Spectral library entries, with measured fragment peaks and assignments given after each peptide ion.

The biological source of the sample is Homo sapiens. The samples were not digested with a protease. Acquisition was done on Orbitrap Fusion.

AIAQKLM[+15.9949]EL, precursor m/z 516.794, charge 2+
84.044	0.021 (E-H2O immonium)
84.081	0.047 (K-NH3 immonium)
86.096	0.251 (L/I immonium)
89.071	0.016
95.148	0.012
101.071	0.022 (Q immonium)
110.071	0.014
115.293	0.011
118.086	0.011
120.080	0.021
123.117	0.012
129.102	0.067
130.368	0.011
132.102	0.030 (y1)
136.075	0.026
149.358	0.013
155.081	0.012
157.098	0.017
157.133	0.320 (a2)
164.830	0.012
173.331	0.011
173.479	0.043
173.488	0.027
185.129	0.135 (b2)
187.108	0.025
197.129	0.015
200.103	0.027 (int(AQ))
201.123	0.013
216.123	0.044
239.090	0.044
243.134	0.027 (y2-H2O)
243.451	0.013
272.444	0.014
275.587	0.014
296.879	0.013
304.317	0.013
314.992	0.013
328.199	0.022 (int(AQK))
334.265	0.015
384.225	0.017 (b4)
390.169	0.027 (y3-H2O)
424.733	0.066 (y7²⁺)
441.284	0.024 (int(IAQK))
451.246	0.048 (b8²⁺)
476.271	0.028
492.696	0.019
521.266	0.034 (y4)
588.319	0.024
649.360	0.063 (y5)
717.356	0.030
772.444	0.035 (b7)
777.418	0.028 (y6)
784.456	0.043 (y7-CH4SO)
848.458	0.439 (y7)
901.483	0.027 (b8)
1032.578	1.000 (precursor)
Reliability: confident

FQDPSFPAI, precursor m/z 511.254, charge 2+
86.096	0.474 (L/I immonium)
120.080	0.339 (F immonium)
132.102	0.220 (y1)
136.075	0.043
141.102	0.075 (int(PA-CO))
143.118	0.037
165.102	0.051
167.082	0.030 (int(PS-H2O))
169.097	0.182 (int(PA))
171.113	0.026
173.486	0.059
185.092	0.036 (int(PS))
185.165	0.128
203.139	0.069 (y2)
205.118	0.059
213.160	0.086
244.093	0.029 (int(QD))
276.135	0.063 (b2)
286.177	0.142
300.119	0.028 (int(DPS))
300.192	0.491 (y3)
314.150	0.046 (int(PSF-H2O))
330.203	0.116
332.161	0.045 (int(PSF))
339.141	0.059
339.177	0.030
352.185	0.028
353.141	0.035
363.202	0.028
391.162	0.088 (b3)
429.178	0.030
447.261	0.030 (y4)
468.276	0.055
470.260	0.040
479.233	0.032
521.304	0.042
540.210	0.029
557.236	0.036 (b5-H2O)
563.210	0.064
565.294	0.087
567.316	0.051
575.243	0.035 (b5)
592.307	0.055
631.346	0.037 (y6)
664.364	0.052
691.380	0.062
692.361	0.102
694.331	0.046
695.345	0.033
704.304	0.190 (b6-H2O)
710.365	0.028
722.316	1.000 (b6)
765.374	0.040
807.423	0.032
808.427	0.184
819.370	0.329 (b7)
852.344	0.032
889.486	0.066
890.406	0.526 (b8)
921.511	0.064
977.526	0.241
1003.489	0.094
1021.565	0.564
1022.450	0.092
Reliability: confident

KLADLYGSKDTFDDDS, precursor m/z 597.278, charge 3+
106.049	0.097 (y1)
120.080	0.070 (F immonium)
129.102	0.109
136.075	0.117 (Y immonium)
173.477	0.017
173.487	0.044
185.055	0.019
189.123	0.016
196.145	0.015
197.165	0.022
201.123	0.018
203.066	0.044 (y2-H2O)
214.155	0.021
221.077	0.050 (y2)
231.061	0.039 (int(DD))
242.150	0.015
300.156	0.018 (int(LAD))
346.089	0.013 (int(DDD))
357.068	0.034
359.065	0.017
382.243	0.020
388.183	0.012 (int(GSKD))
428.250	0.024 (b4)
487.241	0.012
488.775	0.013 (b9²⁺)
489.234	0.013
513.340	0.013 (a5)
541.335	0.099 (b5)
546.793	0.017
553.305	0.013
556.260	0.016
557.786	0.062
585.603	0.016
623.300	0.013
661.339	0.016 (b12-H2O²⁺)
704.399	0.055 (b6)
710.335	0.014
776.865	0.014 (b14-NH3²⁺)
834.384	0.020
838.394	0.018
848.449	0.014 (b8)
866.352	0.015
891.440	0.022
924.355	0.013 (y8-H2O)
963.373	0.015
976.541	0.015 (b9)
981.384	0.029
1004.521	0.060
1054.896	0.012
1068.409	0.019 (y10-H2O)
1086.422	0.016 (y10)
1103.593	0.088
1174.613	0.061 (b11-H2O)
1192.628	0.393 (b11)
1208.463	0.013
1339.690	0.174 (b12)
1454.716	0.195 (b13)
1569.745	0.298 (b14)
1576.065	0.014
1604.845	0.015
1684.771	1.000 (b15)
1753.790	0.098
1771.803	0.576
1789.809	0.332 (precursor)
Reliability: confident

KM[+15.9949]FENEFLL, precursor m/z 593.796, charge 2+
86.094	0.148
91.057	0.015
102.055	0.029 (E immonium)
120.080	0.317 (F immonium)
129.102	0.037
132.102	0.083 (y1)
136.076	0.016
173.486	0.025
187.144	0.034
212.139	0.017 (b2-CH4SO)
233.165	0.023
239.095	0.054
244.093	0.023 (int(EN))
245.186	0.122 (y2)
276.137	0.015 (b2)
277.119	0.018 (int(FE))
285.010	0.076
299.062	0.064
319.111	0.016
355.070	0.253
371.100	0.015
373.081	0.036
391.161	0.021 (int(FEN))
392.255	0.017 (y3)
401.240	0.020
418.996	0.026
423.207	0.018 (b3)
505.738	0.015
519.735	0.028 (b8-NH3²⁺)
520.203	0.024 (int(FENE))
527.728	0.021
552.250	0.025 (b4)
585.342	0.016
586.704	0.020
591.791	0.015
602.293	0.017 (b5-CH4SO)
608.437	0.035
617.146	0.019
637.797	0.018
649.264	0.018 (b5-NH3)
666.294	0.062 (b5)
714.313	0.015
715.307	0.018
731.338	0.058 (b6-CH4SO)
767.346	0.018
777.325	0.020 (b6-H2O)
778.312	0.036 (b6-NH3)
786.450	0.030
795.335	0.391 (b6)
850.410	0.017
861.379	0.022
878.407	0.088 (b7-CH4SO)
907.377	0.027
914.412	0.084 (a7)
924.395	0.017 (b7-H2O)
925.389	0.060
942.404	0.940 (b7)
963.475	0.017
991.489	0.033 (b8-CH4SO)
1027.493	0.153 (a8)
1037.449	0.015
1055.487	1.000 (b8)
1168.570	0.059
1186.587	0.747 (precursor)
Reliability: confident

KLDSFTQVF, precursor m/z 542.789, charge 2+
84.042	0.061
84.081	0.097 (K-NH3 immonium)
86.096	0.199 (L/I immonium)
101.071	0.058 (Q immonium)
110.071	0.013
120.081	0.320 (F immonium)
129.066	0.019
129.102	0.057
132.102	0.032
157.133	0.052
166.086	0.387 (y1)
173.482	0.018
183.113	0.014
185.129	0.064
199.181	0.020
200.139	0.019 (int(QV-CO))
227.176	0.017
228.134	0.052 (int(QV))
230.114	0.027 (int(TQ))
242.186	0.014 (b2)
246.145	0.068
261.160	0.012
265.155	0.112 (y2)
298.213	0.039
332.124	0.014
342.202	0.015
357.213	0.028 (b3)
358.198	0.017
359.229	0.060
412.256	0.035
413.240	0.031
423.199	0.015
426.236	0.015 (b4-H2O)
444.245	0.031 (b4)
457.230	0.042
494.261	0.013 (y4)
525.339	0.018
526.325	0.033
533.785	0.020 (precursor-H2O²⁺)
534.276	0.017 (precursor-NH3²⁺)
563.319	0.020 (a5)
573.304	0.014 (b5-H2O)
591.314	0.112 (b5)
674.352	0.150 (b6-H2O)
691.377	0.029
692.362	0.083 (b6)
708.433	0.015
709.390	0.030
711.331	0.023 (y6-NH3)
784.398	0.012
785.387	0.019
792.420	0.014 (a7)
802.408	0.118 (b7-H2O)
803.397	0.037 (b7-NH3)
820.419	0.769 (b7)
857.543	0.018
874.469	0.014
891.491	0.095 (a8)
901.479	0.062 (b8-H2O)
902.467	0.047 (b8-NH3)
919.488	1.000 (b8)
994.552	0.023
1065.636	0.143
1084.569	0.384 (precursor)
Reliability: confident

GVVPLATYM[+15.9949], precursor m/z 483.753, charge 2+
84.081	0.014
86.096	0.085 (L/I immonium)
120.081	0.014
129.102	0.198 (a2)
136.076	0.060 (Y immonium)
146.551	0.012
146.558	0.013
146.566	0.012
146.574	0.011
146.582	0.019
146.590	0.026
146.597	0.047
146.605	0.070
146.624	0.060
146.632	0.035
146.639	0.023
146.647	0.018
146.655	0.013
146.663	0.012
146.670	0.013
149.027	0.024
157.097	0.213 (b2)
166.053	0.245 (y1)
173.129	0.015
183.149	0.111 (int(PL-CO))
185.128	0.012 (int(LA))
199.181	0.014
211.145	0.198 (int(PL))
237.124	0.026
256.166	0.203 (b3)
265.119	0.051 (y2-CH4SO)
268.166	0.015
282.182	0.092 (int(PLA))
318.145	0.024
329.117	0.127 (y2)
347.168	0.027
353.220	0.015 (b4)
365.219	0.058
366.167	0.013 (y3-CH4SO)
383.230	0.046 (int(PLAT))
430.165	0.114 (y3)
438.272	0.015
466.303	0.012 (b5)
500.287	0.015
501.202	0.069 (y4)
518.299	0.032
528.284	0.055
537.339	0.087 (b6)
546.293	0.055 (int(PLATY))
550.288	0.016 (y5-CH4SO)
584.317	0.021
614.286	0.018 (y5)
629.328	0.015
638.388	0.021 (b7)
647.340	0.114 (y6-CH4SO)
677.399	0.015
693.328	0.109 (y6-H2O)
711.340	1.000 (y6)
783.441	0.015 (b8-H2O)
792.397	0.073 (y7-H2O)
801.451	0.022 (b8)
810.407	0.148 (y7)
948.489	0.046
967.448	0.026
Reliability: confident